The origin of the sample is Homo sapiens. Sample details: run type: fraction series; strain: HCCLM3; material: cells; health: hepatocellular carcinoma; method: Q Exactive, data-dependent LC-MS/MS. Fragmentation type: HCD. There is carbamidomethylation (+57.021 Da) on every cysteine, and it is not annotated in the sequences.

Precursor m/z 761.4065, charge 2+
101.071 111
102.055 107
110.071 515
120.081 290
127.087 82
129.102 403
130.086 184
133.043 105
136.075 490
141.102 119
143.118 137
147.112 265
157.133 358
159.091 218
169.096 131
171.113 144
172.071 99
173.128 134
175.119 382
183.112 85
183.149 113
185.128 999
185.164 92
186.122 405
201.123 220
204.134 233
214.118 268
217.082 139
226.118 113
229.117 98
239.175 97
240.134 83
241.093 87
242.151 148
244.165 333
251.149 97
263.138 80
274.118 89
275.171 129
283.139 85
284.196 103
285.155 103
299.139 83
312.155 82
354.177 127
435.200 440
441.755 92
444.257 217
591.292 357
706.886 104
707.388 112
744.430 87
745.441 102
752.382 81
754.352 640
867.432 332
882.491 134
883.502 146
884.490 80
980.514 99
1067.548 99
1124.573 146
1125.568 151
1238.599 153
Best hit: IAVNGSLIYGVCAGK
How sure: 99%
Chemical formula: C67H112N18O20S
Intensity explained: 59%
Backbone bonds with an ion: 12 of 14
Organism: Homo sapiens
Order not fixed by the main ion series: I1-A2, G10-V11
Assignments: y(1) = 147.112 | y(2) = 204.134 | y(3) = 275.171 | y(4) = 435.200 | y(6) = 591.292 | y(7) = 754.352 | y(8) = 867.432 | y(9) = 980.514 | y(10) = 1067.548 | y(11) = 1124.573 | y(12) = 1238.599 | b(2) = 185.128 | b(3) = 284.196 | y(1)-H2O = 129.102 | y(1)-NH3 = 130.086 | y(2)-H2O = 186.122 | a(2) = 157.133 | internal AV-CO = 143.118 | internal AV = 171.113 | internal NG = 172.071 | internal SL-CO = 173.128 | internal SL-H2O = 183.112 | internal SL = 201.123 | internal VN = 214.118 | internal AVN = 285.155 | immonium C(cam) = 133.043 | immonium Y = 136.075 | y(11) isotope = 1125.568